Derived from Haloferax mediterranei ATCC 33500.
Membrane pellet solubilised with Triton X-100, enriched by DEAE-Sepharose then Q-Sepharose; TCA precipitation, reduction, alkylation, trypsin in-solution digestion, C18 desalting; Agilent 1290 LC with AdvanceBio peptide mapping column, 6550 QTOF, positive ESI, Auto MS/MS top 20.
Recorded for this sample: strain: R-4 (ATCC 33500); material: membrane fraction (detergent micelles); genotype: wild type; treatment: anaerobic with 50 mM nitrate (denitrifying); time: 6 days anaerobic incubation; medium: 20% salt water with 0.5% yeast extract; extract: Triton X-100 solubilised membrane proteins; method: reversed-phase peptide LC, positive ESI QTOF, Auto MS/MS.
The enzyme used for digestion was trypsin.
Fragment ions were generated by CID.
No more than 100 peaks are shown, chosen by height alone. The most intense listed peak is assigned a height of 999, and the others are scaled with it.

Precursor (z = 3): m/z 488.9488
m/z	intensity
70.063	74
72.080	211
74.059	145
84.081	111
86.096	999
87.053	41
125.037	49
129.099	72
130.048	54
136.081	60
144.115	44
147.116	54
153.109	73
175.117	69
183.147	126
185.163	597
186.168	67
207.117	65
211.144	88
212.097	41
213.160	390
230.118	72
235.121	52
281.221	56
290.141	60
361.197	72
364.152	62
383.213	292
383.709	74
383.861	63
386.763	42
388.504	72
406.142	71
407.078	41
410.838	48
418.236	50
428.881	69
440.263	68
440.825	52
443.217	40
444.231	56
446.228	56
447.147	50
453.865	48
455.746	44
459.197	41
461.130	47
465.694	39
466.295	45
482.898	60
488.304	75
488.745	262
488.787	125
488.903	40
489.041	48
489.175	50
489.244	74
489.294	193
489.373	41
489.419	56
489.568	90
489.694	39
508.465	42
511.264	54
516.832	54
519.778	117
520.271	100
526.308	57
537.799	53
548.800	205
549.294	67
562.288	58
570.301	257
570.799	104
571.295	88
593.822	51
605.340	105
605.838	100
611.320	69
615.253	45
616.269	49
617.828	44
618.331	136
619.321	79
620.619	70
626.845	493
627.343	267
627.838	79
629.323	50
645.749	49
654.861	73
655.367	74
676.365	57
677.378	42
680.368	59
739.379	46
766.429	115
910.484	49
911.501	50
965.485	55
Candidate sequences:
1. IVITGAK[+43.0058]QVEHAR (probable, 90%)
Elemental formula: C63H109N21O19
Calculated monoisotopic mass: 1463.8209 Da
Explained intensity: 47%
From protein: TATA-box-binding protein (tbp3, I3R6J6)
Precursor neutral mass: 1463.825 Da
Order taken from the database: G5-A6, V9-E10, H11-A12
Annotation: {"72.08": "Imm-V", "74.06": "Imm-T", "86.10": "Imm-L/I", "175.12": "y1", "185.16": "a2", "186.17": "a2 13C", "213.16": "b2", "361.20": "y6-H2O²⁺", "383.21": "y3", "455.75": "y7²⁺", "466.30": "b5-H2O", "511.26": "y9-NH3²⁺", "519.78": "y9²⁺", "570.30": "y10²⁺", "570.80": "y10²⁺ 13C", "571.30": "y10²⁺ 13C2", "611.32": "y5", "617.83": "y11-H2O²⁺", "618.33": "y11-NH3²⁺", "626.85": "y11²⁺", "627.34": "y11²⁺ 13C", "676.37": "y12²⁺", "739.38": "y6", "910.48": "y7"}